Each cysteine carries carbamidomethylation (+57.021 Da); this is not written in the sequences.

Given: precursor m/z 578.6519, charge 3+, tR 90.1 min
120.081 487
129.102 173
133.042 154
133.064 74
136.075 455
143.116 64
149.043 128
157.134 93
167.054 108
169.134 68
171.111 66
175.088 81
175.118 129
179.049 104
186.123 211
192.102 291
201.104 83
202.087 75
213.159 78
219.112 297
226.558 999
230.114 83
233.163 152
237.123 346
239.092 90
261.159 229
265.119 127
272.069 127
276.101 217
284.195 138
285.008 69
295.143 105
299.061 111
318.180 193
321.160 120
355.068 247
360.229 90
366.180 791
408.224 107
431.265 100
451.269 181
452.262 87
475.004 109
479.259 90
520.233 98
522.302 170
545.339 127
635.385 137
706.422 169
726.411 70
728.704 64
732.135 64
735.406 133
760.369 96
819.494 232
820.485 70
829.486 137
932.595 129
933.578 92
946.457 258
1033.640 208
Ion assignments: 136.075 [immonium Y], 175.118 [y1], 237.123 [a2], 265.119 [b2], 451.269 [y3], 522.302 [y4], 635.385 [y5], 706.422 [y6], 726.411 [y13-H2O²⁺], 735.406 [y13²⁺], 819.494 [y7], 932.595 [y8], 1033.640 [y9]
Best candidate: YTPMAHTLLALAYLR, firm, 99%
Chemical formula: C81H128N20O20S | Precursor mass error: +0.2 ppm | Bond coverage: 9 of 14 | Source protein: Glycosyltransferase family 2 protein (CBS1_06790, A0ABX5QT46) | Location: 328-342 | Taxon: Fervidobacterium changbaicum | Neutral mass: 1732.934 Da | Order taken from the database: Y1-T2, P3-H6, Y13-L14

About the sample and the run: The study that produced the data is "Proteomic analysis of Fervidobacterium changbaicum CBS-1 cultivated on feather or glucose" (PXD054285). The sample is from Fervidobacterium changbaicum. Enzyme used for proteolysis: trypsin. For these measurements the instrument was Orbitrap Exploris 480.